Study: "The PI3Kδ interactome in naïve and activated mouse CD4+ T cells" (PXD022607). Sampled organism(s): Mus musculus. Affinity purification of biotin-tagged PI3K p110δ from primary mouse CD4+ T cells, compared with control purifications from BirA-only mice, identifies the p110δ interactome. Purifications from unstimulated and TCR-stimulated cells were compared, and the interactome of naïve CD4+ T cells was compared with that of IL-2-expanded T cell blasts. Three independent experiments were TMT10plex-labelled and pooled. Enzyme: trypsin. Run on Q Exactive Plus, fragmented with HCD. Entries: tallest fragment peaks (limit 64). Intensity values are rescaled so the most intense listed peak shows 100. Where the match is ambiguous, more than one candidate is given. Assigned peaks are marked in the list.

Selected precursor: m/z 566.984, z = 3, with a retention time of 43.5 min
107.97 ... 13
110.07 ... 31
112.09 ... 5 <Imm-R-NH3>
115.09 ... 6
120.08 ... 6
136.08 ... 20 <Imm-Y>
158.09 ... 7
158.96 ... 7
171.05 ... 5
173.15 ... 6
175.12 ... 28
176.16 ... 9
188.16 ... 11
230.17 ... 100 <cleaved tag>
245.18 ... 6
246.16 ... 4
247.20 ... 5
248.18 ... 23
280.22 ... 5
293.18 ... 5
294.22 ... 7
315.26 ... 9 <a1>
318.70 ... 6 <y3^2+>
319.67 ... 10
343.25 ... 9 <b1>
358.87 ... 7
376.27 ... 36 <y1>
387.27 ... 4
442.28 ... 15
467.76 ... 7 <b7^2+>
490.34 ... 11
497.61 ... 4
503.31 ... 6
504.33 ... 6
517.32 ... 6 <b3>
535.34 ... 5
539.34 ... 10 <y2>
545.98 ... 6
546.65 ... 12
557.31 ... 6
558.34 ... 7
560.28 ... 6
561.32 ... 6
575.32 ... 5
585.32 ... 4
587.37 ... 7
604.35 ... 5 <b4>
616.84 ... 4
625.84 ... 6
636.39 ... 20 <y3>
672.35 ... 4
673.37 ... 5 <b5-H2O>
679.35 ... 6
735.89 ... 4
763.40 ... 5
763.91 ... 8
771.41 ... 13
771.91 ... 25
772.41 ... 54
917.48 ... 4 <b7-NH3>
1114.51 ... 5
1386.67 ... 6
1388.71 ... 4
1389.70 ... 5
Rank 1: [TMT6plex]-LSSSSSREPYK[TMT6plex], confident
PTMs: a TMT 6/10/11-plex tag on the N-terminus and a TMT 6/10/11-plex tag on K11 | Matched intensity: 34% | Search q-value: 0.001 | Source protein: YTH domain-containing protein 1 (Ythdc1, E9Q5K9) | Organism: Mus musculus | Neutral mass: 1697.930 Da